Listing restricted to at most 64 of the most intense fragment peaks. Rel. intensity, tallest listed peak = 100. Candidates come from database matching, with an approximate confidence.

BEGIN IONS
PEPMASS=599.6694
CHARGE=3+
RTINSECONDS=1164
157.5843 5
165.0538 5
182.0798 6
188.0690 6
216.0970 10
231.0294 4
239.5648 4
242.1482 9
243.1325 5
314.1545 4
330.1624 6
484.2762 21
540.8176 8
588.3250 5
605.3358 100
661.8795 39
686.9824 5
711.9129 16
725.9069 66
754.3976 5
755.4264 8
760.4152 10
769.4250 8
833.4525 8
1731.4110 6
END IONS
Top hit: RRNVQALEIELQSQL (confident)
Elemental formula: C76H133N25O25 | Monoisotopic mass: 1795.9904 Da | Error: -2.3 ppm | Share of listed intensity explained: 79% | Bonds covered: 7 of 14 | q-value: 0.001 | Observed mass: 1795.986 Da
Matched peaks: b_8++ (484.2762), b_9++ (540.8176), b_10++ (605.3358), b_11++ (661.8795), b_12++ (725.9069), b_13++ (769.4250), b_14++ (833.4525), y_2-H2O (242.1482), y_2-NH3 (243.1325), y_3-NH3 (330.1624), b_13-H2O++ (760.4152), int. QS (216.0970)

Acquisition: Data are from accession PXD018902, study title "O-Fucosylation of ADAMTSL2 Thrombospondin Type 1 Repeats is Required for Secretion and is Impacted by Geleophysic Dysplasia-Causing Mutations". The sample originates from Mus musculus. Conditions of this sample: strain: HEK293T (expression host); material: purified recombinant ADAMTSL2-Myc-6xHis protein. The proteins underwent chymotrypsin digestion. Instrument: Q Exactive, HCD.